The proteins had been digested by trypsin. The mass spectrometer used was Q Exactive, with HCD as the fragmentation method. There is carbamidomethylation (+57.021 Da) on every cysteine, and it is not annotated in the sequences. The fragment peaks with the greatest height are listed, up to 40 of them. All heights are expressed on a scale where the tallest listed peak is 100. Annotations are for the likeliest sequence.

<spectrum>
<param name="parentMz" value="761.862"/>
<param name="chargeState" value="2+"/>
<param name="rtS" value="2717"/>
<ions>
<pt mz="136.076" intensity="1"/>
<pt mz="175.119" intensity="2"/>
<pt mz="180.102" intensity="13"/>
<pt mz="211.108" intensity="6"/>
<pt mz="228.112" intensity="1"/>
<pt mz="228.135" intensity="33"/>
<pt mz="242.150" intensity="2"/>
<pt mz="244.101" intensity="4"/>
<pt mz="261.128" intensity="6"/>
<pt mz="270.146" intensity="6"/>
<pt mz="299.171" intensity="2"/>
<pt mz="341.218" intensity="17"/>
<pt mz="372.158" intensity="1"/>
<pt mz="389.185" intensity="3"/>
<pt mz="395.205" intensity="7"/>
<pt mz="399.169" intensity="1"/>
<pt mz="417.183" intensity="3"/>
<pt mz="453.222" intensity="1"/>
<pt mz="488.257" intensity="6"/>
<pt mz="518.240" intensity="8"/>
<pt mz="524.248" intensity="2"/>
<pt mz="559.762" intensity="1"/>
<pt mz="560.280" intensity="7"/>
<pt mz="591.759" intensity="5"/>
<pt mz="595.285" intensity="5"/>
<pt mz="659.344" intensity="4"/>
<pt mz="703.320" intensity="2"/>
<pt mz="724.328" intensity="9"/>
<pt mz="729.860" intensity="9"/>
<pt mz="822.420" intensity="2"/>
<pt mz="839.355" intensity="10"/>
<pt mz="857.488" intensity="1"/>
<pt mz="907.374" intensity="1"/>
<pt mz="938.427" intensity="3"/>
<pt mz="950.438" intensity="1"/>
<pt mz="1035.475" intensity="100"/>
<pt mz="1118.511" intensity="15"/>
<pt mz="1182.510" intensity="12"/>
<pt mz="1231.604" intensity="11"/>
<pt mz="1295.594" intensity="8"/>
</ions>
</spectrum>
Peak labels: 175.119 y1 +R, 395.205 y3 +GY, 524.248 y4 +E, 595.285 y5 +A, 724.328 y6 +E, 839.355 y7 +D, 938.427 y8 +V, 1035.475 y9 +P, 518.240 y9++, 1182.510 y10 +M(ox), 591.759 y10++, 1295.594 y11 +I, 228.135 b2 +VQ, 341.218 b3 +I, 488.257 b4 +M(ox), 1118.511 y10-CH4SO, 559.762 y10-CH4SO++, 1231.604 y11-CH4SO, 703.320 y12-H2O++, 211.108 b2-NH3, 729.860 precursor-CH4SO++, 242.150 internal-QI, 261.128 internal-IM(ox), 389.185 internal-QIM(ox), 136.076 immonium Y
Peptide candidates:
  VQIM(ox)PVDEAEGYR | very strong
Modifications: oxidation on M4
Chemical formula: C65H103N17O23S
Theoretical neutral mass: 1521.7133 Da
Bond coverage: 10 of 12